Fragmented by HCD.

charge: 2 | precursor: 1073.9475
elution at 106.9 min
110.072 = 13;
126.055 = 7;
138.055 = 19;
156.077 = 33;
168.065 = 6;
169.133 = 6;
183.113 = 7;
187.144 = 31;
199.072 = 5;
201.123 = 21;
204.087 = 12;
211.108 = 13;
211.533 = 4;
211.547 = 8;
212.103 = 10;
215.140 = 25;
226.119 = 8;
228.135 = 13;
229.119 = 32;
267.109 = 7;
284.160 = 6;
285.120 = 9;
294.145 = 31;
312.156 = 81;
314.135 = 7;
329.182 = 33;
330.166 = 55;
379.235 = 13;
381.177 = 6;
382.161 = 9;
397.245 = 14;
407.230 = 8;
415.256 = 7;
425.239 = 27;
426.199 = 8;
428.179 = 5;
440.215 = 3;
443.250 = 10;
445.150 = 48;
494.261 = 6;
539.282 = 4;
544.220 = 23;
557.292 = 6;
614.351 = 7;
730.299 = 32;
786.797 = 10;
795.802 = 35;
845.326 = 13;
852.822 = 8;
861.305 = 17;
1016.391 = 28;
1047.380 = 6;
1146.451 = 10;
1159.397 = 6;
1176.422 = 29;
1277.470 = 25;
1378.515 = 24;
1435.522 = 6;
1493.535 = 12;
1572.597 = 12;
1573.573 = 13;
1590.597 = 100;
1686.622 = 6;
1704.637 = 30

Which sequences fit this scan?
- EVTINPDTTC[+57.0215]GNDWVC[+57.0215]EH (confident)

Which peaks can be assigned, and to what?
{"1590.597": "y13+", "312.156": "b3-H2O+", "330.166": "b3+", "445.150": "y3+", "795.802": "y13++", "156.077": "y1+", "329.182": "internal-TIN", "229.119": "b2+", "730.299": "y5+", "187.144": "internal-TI-CO", "1704.637": "y14+", "1176.422": "y9+", "1016.391": "y8+", "425.239": "b4-H2O+", "1277.470": "y10+", "215.140": "internal-TI", "1378.515": "y11+", "544.220": "y4+", "201.123": "a2+", "211.108": "b2-H2O+", "110.072": "Imm-H", "845.326": "y6+", "1573.573": "y13-NH3+", "228.135": "internal-IN", "1572.597": "y13-H2O+", "1493.535": "y12+", "443.250": "b4+", "786.797": "y13-H2O++", "212.103": "internal-NP", "285.120": "y2+", "852.822": "y14++", "267.109": "y2-H2O+", "314.135": "internal-PDT", "415.256": "a4+", "557.292": "b5+", "1686.622": "y14-H2O+", "1159.397": "y9-NH3+", "428.179": "internal-NPDT", "539.282": "b5-H2O+", "440.215": "internal-INPD"}

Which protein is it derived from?
Pancreatic alpha-amylase (AMY2A, P04746), residues 384 to 401; the same sequence is also encoded elsewhere (other genes: 4).